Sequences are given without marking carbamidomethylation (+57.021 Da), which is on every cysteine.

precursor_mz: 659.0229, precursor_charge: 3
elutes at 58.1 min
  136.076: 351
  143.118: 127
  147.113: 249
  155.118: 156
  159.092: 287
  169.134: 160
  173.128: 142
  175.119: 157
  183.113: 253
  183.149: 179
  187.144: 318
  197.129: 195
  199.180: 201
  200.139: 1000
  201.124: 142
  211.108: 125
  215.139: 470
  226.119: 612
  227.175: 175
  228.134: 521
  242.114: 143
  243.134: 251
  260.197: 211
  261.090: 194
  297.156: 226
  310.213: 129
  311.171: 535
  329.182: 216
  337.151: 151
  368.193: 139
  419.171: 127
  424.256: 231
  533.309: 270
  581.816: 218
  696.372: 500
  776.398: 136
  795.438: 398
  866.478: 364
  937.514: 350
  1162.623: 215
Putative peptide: NLTLLEEPQAAVYSWIK
Confidence: 99%
PTMs: none
Intensity explained: 80%
Cleavages seen: 10 of 16
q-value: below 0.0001
From protein: Heat-shock chaperone protein (VSAL_I1826, B6ENL8)
Observed mass: 1974.047 Da
Annotated peaks: Y immonium at 136.076, y1 at 147.113, W immonium at 159.092, internal LT-CO at 187.144, internal LT-H2O at 197.129, internal LL-CO at 199.180, a2 at 200.139, b2-NH3 at 211.108, internal LT at 215.139, internal PQ at 226.119, internal LL at 227.175, b2 at 228.134, internal LE at 243.134, y2 at 260.197, internal PQA at 297.156, b3-H2O at 311.171, b3 at 329.182, internal PQAA at 368.193, b4-H2O at 424.256, y4 at 533.309, y10²⁺ at 581.816, y5 at 696.372, y6 at 795.438, y7 at 866.478, y8 at 937.514, y10 at 1162.623

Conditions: The sample material stems from Aliivibrio salmonicida LFI1238. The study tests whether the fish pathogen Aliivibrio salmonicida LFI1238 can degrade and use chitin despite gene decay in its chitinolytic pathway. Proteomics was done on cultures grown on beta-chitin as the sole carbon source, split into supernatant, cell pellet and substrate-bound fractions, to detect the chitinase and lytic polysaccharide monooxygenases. Sample conditions: strain: LFI1238; medium: minimal medium with 1% beta-chitin as sole carbon source; time: mid-exponential phase. Proteolytic enzyme: trypsin. Fragment spectra were generated by HCD and measured on Q Exactive.